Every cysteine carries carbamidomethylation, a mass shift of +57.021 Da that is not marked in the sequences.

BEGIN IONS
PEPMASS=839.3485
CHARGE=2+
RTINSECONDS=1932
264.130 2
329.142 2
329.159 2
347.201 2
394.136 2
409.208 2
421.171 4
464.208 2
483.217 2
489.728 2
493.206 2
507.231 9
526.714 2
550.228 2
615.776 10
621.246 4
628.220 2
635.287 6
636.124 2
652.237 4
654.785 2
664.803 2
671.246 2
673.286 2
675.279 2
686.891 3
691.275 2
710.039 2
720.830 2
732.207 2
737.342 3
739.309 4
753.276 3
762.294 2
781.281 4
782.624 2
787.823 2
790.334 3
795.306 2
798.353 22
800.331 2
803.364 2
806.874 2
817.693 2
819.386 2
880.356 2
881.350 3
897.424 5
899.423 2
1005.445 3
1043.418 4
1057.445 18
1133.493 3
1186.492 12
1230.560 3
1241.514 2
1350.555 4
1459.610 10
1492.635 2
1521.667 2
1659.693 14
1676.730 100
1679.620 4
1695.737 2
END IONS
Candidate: AEQYECVYQCTAR (confident)
Mods: only the fixed ones
Monoisotopic mass: 1676.6923 Da
Precursor mass error: -5.9 ppm
Explained intensity: 34%
Backbone bonds with an ion: 9 of 12
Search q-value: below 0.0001
Observed mass: 1676.682 Da
Annotation: b3+ = 329.142, y3+ = 347.201, int(EQY) = 421.171, y4+ = 507.231, b5+ = 621.246, y5+ = 635.287, y10++ = 675.279, y11++ = 739.309, b6+ = 781.281, y12-NH3++ = 795.306, y6+ = 798.353, b7+ = 880.356, y7+ = 897.424, b8+ = 1043.418, y8+ = 1057.445, y9+ = 1186.492, y11-H2O+ = 1459.610

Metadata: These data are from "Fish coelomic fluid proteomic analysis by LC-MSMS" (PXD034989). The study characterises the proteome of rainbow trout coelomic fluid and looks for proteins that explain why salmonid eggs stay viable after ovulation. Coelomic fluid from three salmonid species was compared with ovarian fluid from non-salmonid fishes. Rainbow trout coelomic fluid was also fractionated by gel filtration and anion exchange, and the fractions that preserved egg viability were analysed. Protein digestion was performed with trypsin. Instrument = timsTOF Pro.